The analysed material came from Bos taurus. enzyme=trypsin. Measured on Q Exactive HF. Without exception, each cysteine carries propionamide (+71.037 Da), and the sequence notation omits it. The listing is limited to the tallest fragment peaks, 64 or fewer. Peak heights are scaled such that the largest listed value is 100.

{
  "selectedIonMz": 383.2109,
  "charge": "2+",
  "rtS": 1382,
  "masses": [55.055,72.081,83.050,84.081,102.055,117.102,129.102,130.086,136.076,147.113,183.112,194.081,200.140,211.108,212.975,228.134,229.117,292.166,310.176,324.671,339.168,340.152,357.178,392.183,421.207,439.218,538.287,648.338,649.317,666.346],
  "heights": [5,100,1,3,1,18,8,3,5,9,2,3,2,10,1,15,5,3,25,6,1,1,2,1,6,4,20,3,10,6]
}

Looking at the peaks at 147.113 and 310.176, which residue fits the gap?
The interval measures 163.063 and matches tyrosine (Y), residue mass 163.063.

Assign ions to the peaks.
147.113: y1
310.176: y2
538.287: y4
666.346: y6
228.134: b3
129.102: y1-H2O
130.086: y1-NH3
292.166: y2-H2O
648.338: y6-H2O
649.317: y6-NH3
324.671: y6-H2O++
200.140: a3
229.117: int. ID
357.178: int. AGID
392.183: int. IDY
72.081: imm(V)
84.081: imm(K-NH3)
136.076: imm(Y)

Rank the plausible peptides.
* VAGIDYK	95%

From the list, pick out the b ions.
b3.